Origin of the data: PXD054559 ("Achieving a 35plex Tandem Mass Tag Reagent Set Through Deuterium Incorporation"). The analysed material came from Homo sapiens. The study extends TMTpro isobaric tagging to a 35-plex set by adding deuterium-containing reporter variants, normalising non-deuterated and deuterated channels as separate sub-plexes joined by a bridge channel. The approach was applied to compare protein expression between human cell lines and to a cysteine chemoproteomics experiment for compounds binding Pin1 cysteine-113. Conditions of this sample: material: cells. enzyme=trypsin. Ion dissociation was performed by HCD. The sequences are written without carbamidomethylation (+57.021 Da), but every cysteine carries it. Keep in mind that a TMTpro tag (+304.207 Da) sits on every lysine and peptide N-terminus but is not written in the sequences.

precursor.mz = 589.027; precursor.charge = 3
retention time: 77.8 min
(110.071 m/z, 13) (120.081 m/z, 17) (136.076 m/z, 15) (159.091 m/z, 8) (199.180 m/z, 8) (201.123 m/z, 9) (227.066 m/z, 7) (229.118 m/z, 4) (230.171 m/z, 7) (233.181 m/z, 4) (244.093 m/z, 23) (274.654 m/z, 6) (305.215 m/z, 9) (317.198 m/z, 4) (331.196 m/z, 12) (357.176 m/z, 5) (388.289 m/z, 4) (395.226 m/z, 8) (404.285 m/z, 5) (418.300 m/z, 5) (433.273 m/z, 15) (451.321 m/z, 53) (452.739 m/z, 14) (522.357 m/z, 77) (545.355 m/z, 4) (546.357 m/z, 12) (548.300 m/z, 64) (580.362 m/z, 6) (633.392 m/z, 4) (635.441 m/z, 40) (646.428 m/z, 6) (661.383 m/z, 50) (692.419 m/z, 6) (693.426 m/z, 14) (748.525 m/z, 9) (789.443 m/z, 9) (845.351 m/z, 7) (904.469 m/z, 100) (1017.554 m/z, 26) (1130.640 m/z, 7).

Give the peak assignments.
  201.123 internal DL-CO
  229.118 internal DL
  244.093 internal QD
  305.215 whole tag
  357.176 internal DLQ
  433.273 b_1+
  451.321 y_1+
  522.357 y_2+
  548.300 b_2+
  633.392 a_3+
  635.441 y_3+
  661.383 b_3+
  748.525 y_4+
  789.443 b_4+
  904.469 b_5+
  1017.554 b_6+
  1130.640 b_7+

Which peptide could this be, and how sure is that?
QDLQDLLIAK
Conf.: almost certain
Could also be: n/a

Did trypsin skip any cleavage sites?
No site was missed.